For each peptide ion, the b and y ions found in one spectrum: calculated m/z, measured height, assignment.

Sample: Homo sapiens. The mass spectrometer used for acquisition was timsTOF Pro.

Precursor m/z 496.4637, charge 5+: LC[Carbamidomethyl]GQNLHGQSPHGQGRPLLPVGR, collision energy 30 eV
271.176 ... 50 y5++
428.262 ... 48 y4
482.806 ... 46 y9++
541.346 ... 52 y5
548.254 ... 32 b10++
575.346 ... 63 y11++
643.876 ... 64 y12++
654.430 ... 41 y6
686.329 ... 42 b6
692.402 ... 42 y13++
735.918 ... 71 y14++
751.482 ... 48 y7
828.458 ... 100 y16++
896.988 ... 47 y17++
1149.685 ... 19 y11

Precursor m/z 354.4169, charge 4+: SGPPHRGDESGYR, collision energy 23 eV
338.182 ... 46 y2
395.204 ... 24 y3
467.212 ... 100 b9++
482.236 ... 71 y4
587.273 ... 33 y10++
611.278 ... 40 y5
783.327 ... 24 y7

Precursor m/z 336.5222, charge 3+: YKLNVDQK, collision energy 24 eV
292.166 ... 70 b2
367.198 ... 92 b6++
390.198 ... 93 y3
405.250 ... 100 b3
489.267 ... 86 y4

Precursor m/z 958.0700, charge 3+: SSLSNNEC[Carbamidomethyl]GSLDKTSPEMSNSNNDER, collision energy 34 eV
489.230 ... 88 b5
533.231 ... 26 y4
603.273 ... 65 b6
646.762 ... 83 y11++
647.274 ... 68 y5
690.278 ... 73 y12++
732.316 ... 80 b7
734.306 ... 52 y6
747.330 ... 83 b14++
848.349 ... 45 y7
892.346 ... 32 b8
903.894 ... 100 b17++
918.905 ... 61 y16++
935.381 ... 45 y8
990.932 ... 42 y18++
1066.422 ... 51 y9
1292.517 ... 26 y11

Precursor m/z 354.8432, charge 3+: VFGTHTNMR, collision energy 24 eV
408.693 ... 100 y7++
420.202 ... 55 y3
521.250 ... 26 y4
658.309 ... 39 y5
816.378 ... 42 y7

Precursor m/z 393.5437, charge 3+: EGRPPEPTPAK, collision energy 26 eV
257.155 ... 99 y5++
315.203 ... 13 y3
416.250 ... 100 y4
440.225 ... 54 b4
513.303 ... 59 y5
537.278 ... 66 b5
666.321 ... 39 b6
836.451 ... 20 y8

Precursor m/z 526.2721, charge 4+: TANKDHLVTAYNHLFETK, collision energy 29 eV
248.160 ... 57 y2
334.162 ... 63 b6++
377.203 ... 54 y3
387.711 ... 61 y6++
390.704 ... 70 b7++
415.230 ... 16 b4
440.238 ... 100 b8++
444.732 ... 72 y7++
490.762 ... 57 b9++
524.271 ... 69 y4
526.264 ... 48 y8++
530.257 ... 40 b5
607.812 ... 66 b11++
612.306 ... 73 y10++
637.356 ... 81 y5
661.841 ... 89 y11++
667.316 ... 45 b6
733.363 ... 66 b13++
774.414 ... 75 y6
780.400 ... 34 b7
786.912 ... 62 y13++
844.426 ... 79 y14++
879.468 ... 66 b8
888.457 ... 39 y7
908.473 ... 32 y15++
1051.521 ... 39 y8
1122.558 ... 16 y9
1223.605 ... 46 y10

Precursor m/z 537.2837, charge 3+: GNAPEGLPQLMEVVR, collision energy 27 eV
373.256 ... 83 y3
486.271 ... 100 y8++
502.298 ... 63 y4
633.339 ... 30 y5
746.423 ... 55 y6
1084.618 ... 55 y9

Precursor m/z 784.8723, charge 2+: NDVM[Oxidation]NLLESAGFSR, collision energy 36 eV
230.077 ... 47 b2
329.146 ... 32 b3
409.219 ... 29 y3
466.241 ... 10 y4
476.181 ... 37 b4
537.278 ... 47 y5
590.224 ... 30 b5
624.310 ... 73 y6
703.308 ... 46 b6
753.353 ... 49 y7
816.392 ... 35 b7
866.437 ... 100 y8
945.435 ... 23 b8
979.521 ... 19 y9
1032.467 ... 4 b9
1093.564 ... 43 y10
1160.525 ... 22 b11
1240.599 ... 4 y11

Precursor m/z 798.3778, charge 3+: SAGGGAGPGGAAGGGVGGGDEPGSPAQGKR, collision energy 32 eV
401.178 ... 100 b6
656.816 ... 93 y14++
897.490 ... 70 y9
968.467 ... 87 y23++
1026.533 ... 93 y10
1081.502 ... 34 b16

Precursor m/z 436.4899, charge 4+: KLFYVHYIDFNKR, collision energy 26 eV
282.666 ... 98 y4++
303.214 ... 63 y2
417.257 ... 100 y3
476.258 ... 77 b7++
478.253 ... 15 y7++
546.783 ... 75 y8++
552.318 ... 33 b4
564.325 ... 86 y4
590.313 ... 37 b9++
596.317 ... 54 y9++
651.386 ... 27 b5
677.849 ... 74 y10++
679.352 ... 99 y5
788.445 ... 48 b6
792.436 ... 91 y6
955.500 ... 81 y7
1092.558 ... 67 y8

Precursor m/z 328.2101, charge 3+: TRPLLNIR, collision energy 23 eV
258.156 ... 47 b2
355.209 ... 59 b3
402.246 ... 83 y3
441.288 ... 70 y7++
468.293 ... 100 b4
515.330 ... 31 y4
581.377 ... 44 b5